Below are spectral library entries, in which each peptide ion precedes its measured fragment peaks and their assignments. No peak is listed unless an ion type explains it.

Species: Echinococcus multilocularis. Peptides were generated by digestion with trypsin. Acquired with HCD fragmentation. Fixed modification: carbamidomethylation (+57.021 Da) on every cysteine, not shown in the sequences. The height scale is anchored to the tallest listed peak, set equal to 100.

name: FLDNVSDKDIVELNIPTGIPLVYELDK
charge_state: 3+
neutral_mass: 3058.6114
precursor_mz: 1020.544
211.144 | 15 internal IP; 228.134 | 17 internal LN;
229.118 | 17 internal LD; 233.165 | 26 a2;
238.119 | 16 internal PTG-H2O; 256.129 | 24 internal PTG;
261.160 | 10 b2; 310.213 | 16 internal PLV;
329.145 | 8 internal DNV; 339.165 | 11 internal ELN-H2O;
341.219 | 41 internal LNI; 357.176 | 9 internal ELN;
369.213 | 29 internal IPTG; 376.186 | 9 b3;
504.266 | 10 y4; 561.301 | 9 a5;
572.271 | 10 b5-NH3; 589.298 | 21 b5;
602.318 | 16 internal PLVYE; 667.330 | 24 y5;
672.876 | 12 y12(2+); 688.339 | 14 b12(2+);
715.397 | 12 internal PLVYEL; 766.393 | 9 y6;
858.449 | 10 b15(2+); 976.534 | 100 y8;
1034.481 | 19 b9; 1146.633 | 14 y10;
1147.572 | 31 b10; 1246.630 | 17 b11;
1344.741 | 86 y12; 1375.675 | 13 b12
END
Estimated confidence: 99%

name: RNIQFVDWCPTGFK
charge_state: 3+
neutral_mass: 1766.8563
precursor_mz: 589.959
129.103 | 27 y1-H2O; 130.087 | 13 y1-NH3;
133.043 | 14 immonium C(cam); 147.113 | 18 y1;
159.092 | 100 immonium W; 199.107 | 8 internal PT;
256.649 | 11 b4(2+); 271.150 | 10 b2;
351.202 | 17 y3; 375.202 | 12 internal QFV;
384.237 | 16 b3; 403.197 | 9 internal PTGF;
452.252 | 13 y4; 484.299 | 9 a4;
512.294 | 68 b4; 531.289 | 9 y5-H2O;
549.304 | 72 y5; 631.369 | 43 a5;
659.362 | 59 b5; 709.335 | 24 y6;
730.440 | 12 a6; 758.424 | 8 b6;
873.456 | 42 b7; 895.413 | 15 y7;
1010.441 | 26 y8
END
Estimated confidence: 99%

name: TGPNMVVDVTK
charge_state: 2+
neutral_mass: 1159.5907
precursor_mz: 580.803
84.081 | 33 immonium K-NH3; 87.056 | 20 immonium N;
127.087 | 24 internal GP-CO; 129.103 | 61 y1-H2O;
130.086 | 27 y1-NH3; 131.082 | 25 a2;
147.113 | 53 y1; 155.081 | 18 internal GP;
159.077 | 26 b2; 183.113 | 19 internal VT-H2O;
184.109 | 17 internal PN-CO; 187.108 | 50 internal VD-CO;
201.124 | 21 internal VT; 212.103 | 100 internal PN;
215.102 | 23 internal VD; 248.161 | 80 y2;
269.125 | 24 internal GPN; 314.172 | 24 internal VVD;
343.144 | 30 internal PNM; 345.158 | 16 internal NMV;
347.229 | 49 y3; 353.146 | 22 b4-NH3;
445.212 | 16 internal MVVD; 462.254 | 49 y4;
501.770 | 56 y9(2+); 561.325 | 91 y5;
660.395 | 83 y6; 791.438 | 61 y7;
905.476 | 47 y8
END
Estimated confidence: 99%

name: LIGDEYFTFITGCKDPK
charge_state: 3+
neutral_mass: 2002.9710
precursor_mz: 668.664
143.118 | 9 internal IG-CO; 147.113 | 22 y1;
171.112 | 8 internal IG; 173.056 | 16 internal GD;
187.144 | 10 internal IT-CO; 199.181 | 100 a2;
215.139 | 8 internal IT; 226.155 | 15 y2-H2O;
227.176 | 15 b2; 244.166 | 100 y2;
249.123 | 9 internal FT; 286.141 | 10 internal IGD;
293.113 | 8 internal EY; 302.099 | 19 internal GDE;
461.183 | 10 internal GCKD; 465.159 | 8 internal GDEY;
704.335 | 6 y6; 805.385 | 21 y7;
918.471 | 11 y8; 1065.540 | 15 y9;
1166.580 | 10 y10
END
Estimated confidence: 99%